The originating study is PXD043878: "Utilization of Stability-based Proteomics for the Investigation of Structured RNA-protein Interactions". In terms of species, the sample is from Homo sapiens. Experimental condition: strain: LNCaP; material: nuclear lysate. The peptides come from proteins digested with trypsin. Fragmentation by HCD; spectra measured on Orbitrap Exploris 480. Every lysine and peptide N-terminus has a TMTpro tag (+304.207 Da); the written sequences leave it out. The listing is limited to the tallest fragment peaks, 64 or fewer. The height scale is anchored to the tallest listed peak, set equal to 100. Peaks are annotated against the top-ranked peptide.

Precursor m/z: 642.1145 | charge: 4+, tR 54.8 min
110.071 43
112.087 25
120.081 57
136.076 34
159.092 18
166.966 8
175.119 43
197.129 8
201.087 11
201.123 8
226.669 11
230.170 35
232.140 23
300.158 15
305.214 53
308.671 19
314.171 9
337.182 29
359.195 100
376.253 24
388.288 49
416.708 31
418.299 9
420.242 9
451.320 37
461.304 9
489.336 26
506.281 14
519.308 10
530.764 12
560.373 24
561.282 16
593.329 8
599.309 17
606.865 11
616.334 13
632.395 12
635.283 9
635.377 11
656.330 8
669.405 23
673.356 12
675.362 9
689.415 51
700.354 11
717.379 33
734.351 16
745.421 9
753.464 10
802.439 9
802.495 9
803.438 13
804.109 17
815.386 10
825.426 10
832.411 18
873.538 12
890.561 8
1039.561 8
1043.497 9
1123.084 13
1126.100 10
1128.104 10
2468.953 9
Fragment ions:
112.087 → imm(R-NH3)
175.119 → y1
201.087 → internal-AE
232.140 → y2
300.158 → y5-NH3²⁺
305.214 → cleaved tag
308.671 → y5²⁺
314.171 → internal-LAE
359.195 → y6²⁺
376.253 → b1
416.708 → y7²⁺
489.336 → b2
530.764 → y9²⁺
560.373 → b3
599.309 → y5-NH3
616.334 → y5
689.415 → b4
700.354 → y6-NH3
717.379 → y6
753.464 → b9²⁺
802.495 → b5
815.386 → y7-NH3
832.411 → y7
873.538 → b6
1043.497 → y9-NH3
Best candidate: ALAEIAKAELDDTPMRGR
Reliability: 0.99
Formula: C98[13C]14H191N27[15N]4O34S
Calculated monoisotopic mass: 2564.4242 Da
Precursor mass error: +1.8 ppm
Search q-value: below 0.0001
From protein: Splicing factor, proline- and glutamine-rich (SFPQ, P23246)
Protein positions: 343-360
Organism: Homo sapiens
Observed mass: 2564.429 Da